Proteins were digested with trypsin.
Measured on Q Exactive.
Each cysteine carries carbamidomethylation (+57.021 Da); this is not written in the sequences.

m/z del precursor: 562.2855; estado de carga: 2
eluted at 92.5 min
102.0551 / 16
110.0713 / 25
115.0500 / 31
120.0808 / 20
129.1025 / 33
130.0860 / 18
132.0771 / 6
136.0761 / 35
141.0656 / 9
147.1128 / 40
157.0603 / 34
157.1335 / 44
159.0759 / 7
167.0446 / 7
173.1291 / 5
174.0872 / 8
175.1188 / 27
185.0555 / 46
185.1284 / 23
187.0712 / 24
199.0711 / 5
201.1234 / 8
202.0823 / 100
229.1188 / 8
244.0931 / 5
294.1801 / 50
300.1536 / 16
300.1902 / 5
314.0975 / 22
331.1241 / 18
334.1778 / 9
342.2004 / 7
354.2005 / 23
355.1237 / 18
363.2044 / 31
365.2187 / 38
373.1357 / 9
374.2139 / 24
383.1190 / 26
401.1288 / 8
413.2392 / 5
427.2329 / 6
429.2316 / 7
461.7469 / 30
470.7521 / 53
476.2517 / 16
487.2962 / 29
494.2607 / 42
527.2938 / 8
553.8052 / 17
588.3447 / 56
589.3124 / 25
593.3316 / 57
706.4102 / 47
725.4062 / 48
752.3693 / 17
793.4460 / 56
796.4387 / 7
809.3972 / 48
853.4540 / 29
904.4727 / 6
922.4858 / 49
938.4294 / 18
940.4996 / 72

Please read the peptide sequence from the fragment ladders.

The neutral mass of the precursor (m/z 562.2855, 2+) is 1122.556 Da.

y ions: C-terminus first, starting mass water plus a proton (19.018):
y1 147.1128: +128.0950 = K
y2 294.1801: +147.0673 = F
y3 365.2187: +71.0386 = A
y4 494.2607: +129.0420 = E
y5 593.3316: +99.0709 = V
y6 706.4102: +113.0786 = L/I
y7 793.4460: +87.0358 = S
y8 922.4858: +129.0398 = E
From the last y ion to the intact peptide (MH+): 201.08 = perhaps N + S (order unknown)

b series, read from the N-terminus, beginning at a proton (1.007):
b2 202.0823: +201.0750 = perhaps N + S (order unknown)
b3 331.1241: +129.0418 = E

Together the steps give [201.0750]ESLVEAFK, with each open stretch written as its mass. L is written for L/I.

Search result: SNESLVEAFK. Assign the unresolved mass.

201.0750 Da is SN, whose residues add up to 201.075.
Its calculated mass is 1122.556 Da, and the precursor gives 1122.556.

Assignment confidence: firm
Fragment matches: immonium E = 102.0551, immonium F = 120.0808, y1-H2O = 129.1025, y1-NH3 = 130.0860, y1 = 147.1128, int. SL-CO = 173.1291, a2 = 174.0872, b2-NH3 = 185.0555, int. SL = 201.1234, b2 = 202.0823, int. VE = 229.1188, int. NE = 244.0931, y2 = 294.1801, int. VEA = 300.1536, int. SLV = 300.1902, b3-NH3 = 314.0975, b3 = 331.1241, int. LVE = 342.2004, y3 = 365.2187, b4-NH3 = 401.1288, int. LVEA = 413.2392, int. ESLV = 429.2316, y8²⁺ = 461.7469, y4-H2O = 476.2517, y4 = 494.2607, y5 = 593.3316, y6 = 706.4102, y7 = 793.4460, y8-H2O = 904.4727, y8 = 922.4858